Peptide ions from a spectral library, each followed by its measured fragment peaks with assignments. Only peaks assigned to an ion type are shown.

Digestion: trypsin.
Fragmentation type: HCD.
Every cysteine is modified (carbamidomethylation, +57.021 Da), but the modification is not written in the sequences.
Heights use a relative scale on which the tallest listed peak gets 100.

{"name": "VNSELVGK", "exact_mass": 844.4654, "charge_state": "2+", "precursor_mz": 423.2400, "mass_to_charge": [147.113, 157.097, 185.164, 186.124, 187.107, 197.091, 202.082, 204.134, 213.159, 214.118, 217.081, 303.202, 313.113, 330.166, 331.125, 416.286, 429.237, 444.209, 543.275, 545.334, 632.359, 728.399, 729.379, 746.404], "ab": [39.5, 2.6, 14.0, 30.2, 4.3, 38.2, 28.8, 100.0, 3.9, 26.0, 29.4, 77.5, 6.9, 55.3, 35.9, 52.6, 5.1, 38.7, 5.8, 14.4, 91.7, 6.0, 52.1, 96.5], "ion": ["y1", "internal-VG", "internal-LV-CO", "a2", "y2-NH3", "b2-NH3", "internal-NS", "y2", "internal-LV", "b2", "internal-SE", "y3", "internal-NSE-H2O", "internal-SEL", "internal-NSE", "y4", "internal-SELV", "internal-NSEL", "b5", "y5", "y6", "y7-H2O", "y7-NH3", "y7"]}
Confidence: 99%